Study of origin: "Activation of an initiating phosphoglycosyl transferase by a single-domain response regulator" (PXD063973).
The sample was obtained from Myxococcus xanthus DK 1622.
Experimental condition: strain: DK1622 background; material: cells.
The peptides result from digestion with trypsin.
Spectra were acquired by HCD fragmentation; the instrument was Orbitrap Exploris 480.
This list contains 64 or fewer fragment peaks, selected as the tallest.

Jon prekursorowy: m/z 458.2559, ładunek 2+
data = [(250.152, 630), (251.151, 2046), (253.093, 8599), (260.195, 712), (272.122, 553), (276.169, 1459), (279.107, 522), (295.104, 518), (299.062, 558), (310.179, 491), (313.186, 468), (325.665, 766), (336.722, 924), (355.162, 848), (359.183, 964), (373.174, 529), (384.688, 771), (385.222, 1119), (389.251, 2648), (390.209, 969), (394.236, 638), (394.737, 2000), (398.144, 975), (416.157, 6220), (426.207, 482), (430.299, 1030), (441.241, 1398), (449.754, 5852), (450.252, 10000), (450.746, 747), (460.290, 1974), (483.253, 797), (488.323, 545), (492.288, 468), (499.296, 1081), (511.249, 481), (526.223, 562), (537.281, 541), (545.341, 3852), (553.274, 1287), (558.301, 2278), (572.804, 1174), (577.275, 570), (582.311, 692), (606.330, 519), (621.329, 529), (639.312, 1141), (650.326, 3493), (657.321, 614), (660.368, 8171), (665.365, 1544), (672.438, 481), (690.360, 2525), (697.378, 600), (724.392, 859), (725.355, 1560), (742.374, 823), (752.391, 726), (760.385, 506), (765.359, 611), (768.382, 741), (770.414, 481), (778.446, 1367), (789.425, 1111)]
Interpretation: HLLQNYK
Conf.: very likely, 90%
Close rivals: none found
PTMs: none | Monoisotopic mass: 914.4974 Da | Source protein: Acetylornithine aminotransferase (argD, P59318) | Position in protein: 29-35 | Organism: Myxococcus xanthus | Neutral mass: 914.497 Da | Stretches of unproven order: L3-Q4, Y6-K7
Ion assignments:
251.151 b2
665.365 y5
778.446 y6
606.330 b5
310.179 y2
492.288 b4